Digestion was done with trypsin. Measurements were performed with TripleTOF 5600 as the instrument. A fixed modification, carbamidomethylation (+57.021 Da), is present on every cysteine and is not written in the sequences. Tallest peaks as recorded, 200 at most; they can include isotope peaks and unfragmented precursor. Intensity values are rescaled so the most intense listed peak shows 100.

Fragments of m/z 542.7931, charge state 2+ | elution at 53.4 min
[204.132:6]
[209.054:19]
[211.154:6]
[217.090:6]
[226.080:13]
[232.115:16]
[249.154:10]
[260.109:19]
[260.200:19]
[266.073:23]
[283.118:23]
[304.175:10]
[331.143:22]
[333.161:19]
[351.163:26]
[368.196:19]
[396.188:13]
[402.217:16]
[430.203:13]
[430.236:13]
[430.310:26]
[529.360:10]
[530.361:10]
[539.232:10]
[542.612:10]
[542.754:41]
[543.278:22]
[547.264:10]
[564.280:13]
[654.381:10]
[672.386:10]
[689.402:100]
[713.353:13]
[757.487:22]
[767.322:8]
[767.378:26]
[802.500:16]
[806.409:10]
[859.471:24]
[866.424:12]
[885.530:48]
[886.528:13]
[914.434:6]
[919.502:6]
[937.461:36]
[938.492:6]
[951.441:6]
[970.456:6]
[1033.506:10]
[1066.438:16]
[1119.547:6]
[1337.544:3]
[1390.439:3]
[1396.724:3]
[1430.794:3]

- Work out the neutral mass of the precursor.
  With 1.00728 as the proton mass, (m/z − 1.00728) × 2 = 1083.572 Da.

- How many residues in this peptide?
  Number of residues: 10.

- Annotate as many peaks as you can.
  260.200 is y2+; 430.310 is y4+; 529.360 is y5+; 689.402 is y6+; 802.500 is y7+; 226.080 is b2+; 396.188 is b4+; 938.492 is b9+; 672.386 is y6-NH3+; 209.054 is b2-NH3+; 266.073 is b3-NH3+; 368.196 is a4+; 331.143 is internal GIC

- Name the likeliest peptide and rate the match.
  1) (pyro)-QNGICVAVIK: secure

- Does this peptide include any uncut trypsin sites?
  It has none.

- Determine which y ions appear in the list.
  y2, y4, y5, y6 and y7.